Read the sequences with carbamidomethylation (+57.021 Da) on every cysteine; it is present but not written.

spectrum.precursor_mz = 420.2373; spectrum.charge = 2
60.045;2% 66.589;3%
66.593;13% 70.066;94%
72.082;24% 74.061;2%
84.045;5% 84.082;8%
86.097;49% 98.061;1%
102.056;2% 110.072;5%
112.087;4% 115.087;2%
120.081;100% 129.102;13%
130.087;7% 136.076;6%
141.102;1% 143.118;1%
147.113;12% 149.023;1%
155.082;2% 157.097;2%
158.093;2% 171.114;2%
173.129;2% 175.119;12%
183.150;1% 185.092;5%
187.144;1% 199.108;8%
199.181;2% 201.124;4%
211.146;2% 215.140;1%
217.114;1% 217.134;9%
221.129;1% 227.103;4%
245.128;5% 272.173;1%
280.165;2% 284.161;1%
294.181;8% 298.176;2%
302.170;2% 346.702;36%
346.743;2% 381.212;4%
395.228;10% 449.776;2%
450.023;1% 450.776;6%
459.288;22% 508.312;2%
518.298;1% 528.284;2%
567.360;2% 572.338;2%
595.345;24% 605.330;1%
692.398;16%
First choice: FPSITFK
Probability correct: 99%
Modified residues: none | Calculated monoisotopic mass: 838.4589 Da | Precursor error: +1.4 ppm | Share of listed intensity explained: 74% | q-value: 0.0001 | Observed mass: 838.460 Da | Stretches of unproven order: none
Fragment ions: immonium S = 60.045, immonium P = 70.066, immonium T = 74.061, immonium K-NH3 = 84.082, immonium L/I = 86.097, immonium F = 120.081, y1-H2O = 129.102, y1-NH3 = 130.087, y1 = 147.113, internal-PS-CO = 157.097, internal-SI-CO = 173.129, internal-PS = 185.092, internal-IT-CO = 187.144, internal-SI = 201.124, internal-IT = 215.140, a2 = 217.134, b2 = 245.128, internal-SIT-H2O = 284.161, y2 = 294.181, y5^2 = 298.176, internal-SIT = 302.170, y6^2 = 346.702, y3 = 395.228, y4 = 508.312, b5-H2O = 528.284, y5 = 595.345, y6 = 692.398

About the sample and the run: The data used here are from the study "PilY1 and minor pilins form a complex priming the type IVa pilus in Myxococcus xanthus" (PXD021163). Taxonomy: Myxococcus xanthus DK 1622. Proteins were subjected to digestion with trypsin. The instrument was Q Exactive.